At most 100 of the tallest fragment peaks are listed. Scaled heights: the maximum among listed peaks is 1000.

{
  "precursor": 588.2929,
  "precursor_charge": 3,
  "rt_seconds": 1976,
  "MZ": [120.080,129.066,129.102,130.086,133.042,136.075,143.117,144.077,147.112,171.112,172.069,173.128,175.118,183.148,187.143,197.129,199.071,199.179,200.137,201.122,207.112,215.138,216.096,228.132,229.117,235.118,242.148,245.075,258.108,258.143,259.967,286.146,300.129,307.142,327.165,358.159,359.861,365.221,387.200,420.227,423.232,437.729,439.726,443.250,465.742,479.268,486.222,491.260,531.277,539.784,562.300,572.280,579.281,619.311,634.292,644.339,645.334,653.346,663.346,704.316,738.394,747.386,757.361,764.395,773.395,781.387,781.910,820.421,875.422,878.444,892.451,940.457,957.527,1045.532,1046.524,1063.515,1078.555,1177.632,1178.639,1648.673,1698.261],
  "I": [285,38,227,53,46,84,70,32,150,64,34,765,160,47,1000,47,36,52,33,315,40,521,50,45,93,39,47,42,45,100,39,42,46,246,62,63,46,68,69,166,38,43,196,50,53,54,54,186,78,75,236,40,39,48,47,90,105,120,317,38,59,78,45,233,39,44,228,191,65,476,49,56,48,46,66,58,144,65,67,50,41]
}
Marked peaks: {"147.11": "y1 +K", "307.14": "y2 +C[Carbamidomethyl]", "420.23": "y3 +L", "491.26": "y4 +A", "562.30": "y5 +A", "663.35": "y6 +T", "764.40": "y7 +T", "892.45": "y8 +Q", "1063.52": "y10 +GN", "215.14": "b2 +TL", "443.25": "b4 +LD", "129.10": "y1-H2O", "130.09": "y1-NH3", "645.33": "y6-H2O", "875.42": "y8-NH3", "437.73": "y8-H2O++", "197.13": "b2-H2O", "187.14": "a2", "300.13": "internal QGN", "358.16": "internal LDE", "133.04": "immonium C(cam)"}
Peptide: TLLDEQGNQTTAALC[Carbamidomethyl]K
Match probability: 0.99
Formula: C72H123N21O28S
Calculated mass: 1761.8567 Da
Explained intensity: 41%
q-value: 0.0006
Protein: E3 UFM1-protein ligase 1 homolog (ufl-1, Q17750)
Taxon: Caenorhabditis elegans
Observed mass: 1761.857 Da

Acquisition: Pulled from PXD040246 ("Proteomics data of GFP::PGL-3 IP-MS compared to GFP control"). The sample analysed here came from Caenorhabditis elegans. Sample details: material: embryos; treatment: heat stress (26 °C); extract: GFP-Trap immunoprecipitation. Enzymatic digestion was performed using trypsin. Note that the data were acquired on Orbitrap Exploris 480 with HCD fragmentation.